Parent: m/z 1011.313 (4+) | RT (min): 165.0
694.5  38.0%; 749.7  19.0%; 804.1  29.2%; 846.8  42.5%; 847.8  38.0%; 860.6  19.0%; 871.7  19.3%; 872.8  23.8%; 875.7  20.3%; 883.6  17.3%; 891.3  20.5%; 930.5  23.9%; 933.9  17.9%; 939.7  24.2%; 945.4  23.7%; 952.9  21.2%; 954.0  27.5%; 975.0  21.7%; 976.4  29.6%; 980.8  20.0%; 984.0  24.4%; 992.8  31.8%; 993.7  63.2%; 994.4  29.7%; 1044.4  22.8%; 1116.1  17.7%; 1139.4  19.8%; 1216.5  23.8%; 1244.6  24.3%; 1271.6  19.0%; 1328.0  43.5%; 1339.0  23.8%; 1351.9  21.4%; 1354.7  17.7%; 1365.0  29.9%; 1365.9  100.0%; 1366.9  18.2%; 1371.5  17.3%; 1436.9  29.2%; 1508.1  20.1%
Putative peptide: KC[Carbamidomethyl]TYWVTLIITQILLTTSVLWILNYTGNLDLFIL
How sure: 0.30
Close rivals: DVVVLNAGLSLYVAEKVDTIAEGIELASTLIDNGVALKK as its M+1 isotope (prob. 0.15)
Neutral mass: 4041.223 Da
Assignments (best match): no assignments

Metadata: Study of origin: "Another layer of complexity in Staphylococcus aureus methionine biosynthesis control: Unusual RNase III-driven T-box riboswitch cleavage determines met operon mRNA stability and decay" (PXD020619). Organism(s): Staphylococcus aureus subsp. aureus str. Newman. Protease: trypsin. How were the ions fragmented? By CID. The fragment scans are low resolution (about ±0.5 m/z).